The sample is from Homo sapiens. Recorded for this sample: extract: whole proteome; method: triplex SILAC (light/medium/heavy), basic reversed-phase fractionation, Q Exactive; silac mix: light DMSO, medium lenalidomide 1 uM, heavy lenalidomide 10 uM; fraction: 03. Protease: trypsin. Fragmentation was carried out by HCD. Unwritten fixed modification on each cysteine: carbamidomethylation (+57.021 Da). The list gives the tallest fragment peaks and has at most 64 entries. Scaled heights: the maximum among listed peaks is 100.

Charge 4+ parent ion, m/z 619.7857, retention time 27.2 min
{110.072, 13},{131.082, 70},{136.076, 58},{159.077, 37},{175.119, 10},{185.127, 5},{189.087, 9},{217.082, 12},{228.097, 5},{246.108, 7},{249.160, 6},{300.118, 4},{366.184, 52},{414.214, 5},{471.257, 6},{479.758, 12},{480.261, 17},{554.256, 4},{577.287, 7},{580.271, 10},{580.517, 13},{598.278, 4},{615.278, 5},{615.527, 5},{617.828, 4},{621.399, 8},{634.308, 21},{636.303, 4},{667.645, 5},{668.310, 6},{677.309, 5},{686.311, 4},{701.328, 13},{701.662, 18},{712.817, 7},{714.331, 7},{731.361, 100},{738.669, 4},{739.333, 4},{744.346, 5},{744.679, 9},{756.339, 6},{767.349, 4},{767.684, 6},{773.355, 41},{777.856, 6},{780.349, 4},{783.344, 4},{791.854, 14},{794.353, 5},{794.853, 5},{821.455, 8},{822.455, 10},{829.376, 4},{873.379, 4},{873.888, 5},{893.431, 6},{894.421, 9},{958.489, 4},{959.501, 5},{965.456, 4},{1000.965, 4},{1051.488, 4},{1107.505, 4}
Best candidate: SASETSEKRPFMCAYPGCNKR
Estimated probability: 0.99
Modified residues: only the fixed ones; Monoisotopic mass: 2475.1093 Da; Mass error: +1.8 ppm; Share of listed intensity explained: 75%; Species: Homo sapiens; Order not fixed by the main ion series: S1-A2, S6-C13, C18-K20
What each peak is:
{110.072, 13} <?>,{131.082, 70} <a2>,{136.076, 58} <imm. Y>,{159.077, 37} <b2>,{175.119, 10} <y1>,{185.127, 5} <?>,{189.087, 9} <TS internal>,{217.082, 12} <SE internal>,{228.097, 5} <b3-H2O>,{246.108, 7} <b3>,{249.160, 6} <?>,{300.118, 4} <?>,{366.184, 52} <y6^2>,{414.214, 5} <?>,{471.257, 6} <?>,{479.758, 12} <?>,{480.261, 17} <?>,{554.256, 4} <?>,{577.287, 7} <y4>,{580.271, 10} <y19^4>,{580.517, 13} <y19^4 isotope>,{598.278, 4} <?>,{615.278, 5} <precursor-H2O^4>,{615.527, 5} <precursor-NH3^4>,{617.828, 4} <?>,{621.399, 8} <?>,{634.308, 21} <y5>,{636.303, 4} <?>,{667.645, 5} <y16^3>,{668.310, 6} <?>,{677.309, 5} <?>,{686.311, 4} <?>,{701.328, 13} <y17^3>,{701.662, 18} <y17^3 isotope>,{712.817, 7} <?>,{714.331, 7} <y6-NH3>,{731.361, 100} <y6>,{738.669, 4} <?>,{739.333, 4} <?>,{744.346, 5} <y18^3>,{744.679, 9} <y18^3 isotope>,{756.339, 6} <b13^2>,{767.349, 4} <?>,{767.684, 6} <?>,{773.355, 41} <y19^3>,{777.856, 6} <?>,{780.349, 4} <?>,{783.344, 4} <b14-NH3^2>,{791.854, 14} <b14^2>,{794.353, 5} <?>,{794.853, 5} <?>,{821.455, 8} <?>,{822.455, 10} <?>,{829.376, 4} <?>,{873.379, 4} <b15^2>,{873.888, 5} <b15^2 isotope>,{893.431, 6} <?>,{894.421, 9} <y7>,{958.489, 4} <?>,{959.501, 5} <?>,{965.456, 4} <y8>,{1000.965, 4} <y16^2>,{1051.488, 4} <y17^2>,{1107.505, 4} <y18-NH3^2>